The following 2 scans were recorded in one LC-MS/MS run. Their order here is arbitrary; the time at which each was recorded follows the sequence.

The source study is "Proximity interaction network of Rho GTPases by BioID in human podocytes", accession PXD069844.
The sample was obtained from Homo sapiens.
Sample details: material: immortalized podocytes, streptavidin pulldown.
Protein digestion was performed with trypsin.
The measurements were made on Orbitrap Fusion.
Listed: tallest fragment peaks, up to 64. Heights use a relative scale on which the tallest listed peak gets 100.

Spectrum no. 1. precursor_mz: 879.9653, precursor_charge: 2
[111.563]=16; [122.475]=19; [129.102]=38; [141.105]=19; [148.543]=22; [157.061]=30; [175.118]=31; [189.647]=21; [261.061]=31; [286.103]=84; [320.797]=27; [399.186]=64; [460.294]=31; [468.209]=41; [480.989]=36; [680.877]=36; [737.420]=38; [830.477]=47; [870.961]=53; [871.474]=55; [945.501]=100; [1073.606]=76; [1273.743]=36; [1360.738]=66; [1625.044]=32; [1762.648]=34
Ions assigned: 175.118 y1 +R, 460.294 y4 +TAL, 830.477 y7 +ELQ, 945.501 y8 +D, 1073.606 y9 +K, 1360.738 y12 +SSL, 680.877 y12²⁺, 737.420 y13²⁺ +I, 157.061 b1 +(fo)-Q, 286.103 b2 +E, 399.186 b3 +I, 468.209 b4-H2O, 870.961 precursor-H2O²⁺
Putative peptide: (fo)-QEISSLKDELQTALR 0.90
Recorded at 127.8 min

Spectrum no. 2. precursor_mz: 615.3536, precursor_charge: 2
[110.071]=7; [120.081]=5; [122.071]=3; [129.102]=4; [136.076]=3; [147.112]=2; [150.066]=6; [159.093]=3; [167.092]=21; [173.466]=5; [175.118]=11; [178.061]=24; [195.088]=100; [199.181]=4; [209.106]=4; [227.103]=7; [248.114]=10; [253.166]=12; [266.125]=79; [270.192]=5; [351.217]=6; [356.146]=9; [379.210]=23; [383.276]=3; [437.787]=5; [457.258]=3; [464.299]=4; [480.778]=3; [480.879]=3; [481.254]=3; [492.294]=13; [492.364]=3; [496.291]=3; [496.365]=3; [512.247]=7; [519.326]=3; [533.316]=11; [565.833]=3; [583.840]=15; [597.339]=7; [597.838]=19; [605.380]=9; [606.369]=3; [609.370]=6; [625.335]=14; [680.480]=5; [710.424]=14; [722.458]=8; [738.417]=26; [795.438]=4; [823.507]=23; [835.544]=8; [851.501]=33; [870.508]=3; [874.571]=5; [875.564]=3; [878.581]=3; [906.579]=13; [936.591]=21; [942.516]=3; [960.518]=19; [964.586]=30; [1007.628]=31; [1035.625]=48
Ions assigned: 175.118 y1 +R, 492.294 y4 +GFL, 605.380 y5 +L, 960.518 y8 +PEE, 270.192 b2 +LR, 496.291 b4 +PE, 625.335 b5 +E, 738.417 b6 +L, 795.438 b7 +G, 942.516 b8 +F, 253.166 b2-NH3, 597.339 a5, 710.424 a6, 120.081 Imm-F
Putative peptide: LRPEELGFLR 0.99
Recorded at 119.1 min